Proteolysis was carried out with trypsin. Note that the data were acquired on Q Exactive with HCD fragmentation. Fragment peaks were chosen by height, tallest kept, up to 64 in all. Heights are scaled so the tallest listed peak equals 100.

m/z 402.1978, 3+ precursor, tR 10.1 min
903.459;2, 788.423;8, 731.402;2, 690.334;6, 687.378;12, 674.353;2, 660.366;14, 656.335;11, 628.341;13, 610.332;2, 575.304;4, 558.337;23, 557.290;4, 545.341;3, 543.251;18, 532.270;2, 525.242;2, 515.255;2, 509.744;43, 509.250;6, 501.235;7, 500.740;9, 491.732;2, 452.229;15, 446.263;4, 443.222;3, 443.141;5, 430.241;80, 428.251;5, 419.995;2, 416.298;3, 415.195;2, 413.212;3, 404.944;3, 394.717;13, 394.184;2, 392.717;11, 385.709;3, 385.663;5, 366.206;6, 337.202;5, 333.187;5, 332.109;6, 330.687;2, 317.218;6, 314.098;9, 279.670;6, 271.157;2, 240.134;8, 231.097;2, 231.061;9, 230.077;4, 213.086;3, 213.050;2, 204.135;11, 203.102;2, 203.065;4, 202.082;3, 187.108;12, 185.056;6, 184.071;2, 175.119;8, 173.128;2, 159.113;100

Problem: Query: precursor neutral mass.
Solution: Applying (m/z − 1.00728) × 3 yields 1203.572 Da.

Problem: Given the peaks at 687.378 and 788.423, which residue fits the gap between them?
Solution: Gap of 101.045 observed, consistent with residue mass 101.048 for threonine (T).

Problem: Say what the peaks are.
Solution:
159.11	a2
430.24	y4
509.74	y9²⁺
558.34	y5
452.23	y8²⁺
394.72	y7²⁺
687.38	y6
187.11	b2
314.10	int(DDT-H2O)
231.06	int(DD)
500.74	y9-H2O²⁺
175.12	y1
788.42	y7
501.24	y9-NH3²⁺
332.11	int(DDT)
279.67	y5²⁺
333.19	y3
203.07	int(DD-CO)
443.22	y8-H2O²⁺
213.09	int(TE-H2O)
413.21	y4-NH3
385.71	y7-H2O²⁺
231.10	int(TE)
271.16	y5-NH3²⁺
203.10	int(TE-CO)
903.46	y8

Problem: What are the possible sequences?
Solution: SVDDTEKPSAR (0.99)
Looks chimeric with: NDEELGK (2+), giving y2 204.14, b2 230.08, y3 317.22, y4 446.26, y5 575.30, y6 690.33